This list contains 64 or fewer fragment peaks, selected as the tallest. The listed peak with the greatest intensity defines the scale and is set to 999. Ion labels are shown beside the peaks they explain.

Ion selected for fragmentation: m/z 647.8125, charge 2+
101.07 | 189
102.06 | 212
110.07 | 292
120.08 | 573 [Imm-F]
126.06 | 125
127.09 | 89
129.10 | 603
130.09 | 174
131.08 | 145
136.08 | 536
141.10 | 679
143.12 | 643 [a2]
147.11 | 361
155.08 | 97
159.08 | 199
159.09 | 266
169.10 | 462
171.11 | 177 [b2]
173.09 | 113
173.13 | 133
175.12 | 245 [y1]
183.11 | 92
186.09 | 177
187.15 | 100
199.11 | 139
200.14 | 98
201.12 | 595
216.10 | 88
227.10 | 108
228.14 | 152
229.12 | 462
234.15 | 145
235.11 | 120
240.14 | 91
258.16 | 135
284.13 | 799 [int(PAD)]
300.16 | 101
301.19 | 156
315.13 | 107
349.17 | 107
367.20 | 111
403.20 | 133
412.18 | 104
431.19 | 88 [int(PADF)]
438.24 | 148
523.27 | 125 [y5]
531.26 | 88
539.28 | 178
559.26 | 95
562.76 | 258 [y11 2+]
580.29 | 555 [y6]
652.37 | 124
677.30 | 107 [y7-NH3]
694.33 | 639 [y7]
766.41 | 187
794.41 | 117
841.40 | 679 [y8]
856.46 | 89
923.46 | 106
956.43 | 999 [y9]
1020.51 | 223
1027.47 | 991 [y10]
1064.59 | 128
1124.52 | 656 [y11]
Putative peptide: AVPADFNGGSFGR
Conf.: confident
Mods: none
Elemental formula: C57H83N17O18
Calculated monoisotopic mass: 1293.6102 Da
Precursor mass error: +0.2 ppm
Explained intensity: 44%
Backbone bonds with an ion: 8 of 12
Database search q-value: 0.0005
Order not fixed by the main ion series: A1-V2, G9-G12

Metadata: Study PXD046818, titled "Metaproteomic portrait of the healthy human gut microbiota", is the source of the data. Re-analysis of ten public label-free fecal metaproteomics datasets from healthy adults across several countries, aiming to define core and variable gut microbial functions and taxon contributions to metabolic pathways. Results are rank-based or averaged across datasets because preparation and analytical methods differ. Proteolysis: trypsin. Fragmentation was carried out by HCD, with orbitrap as the instrument.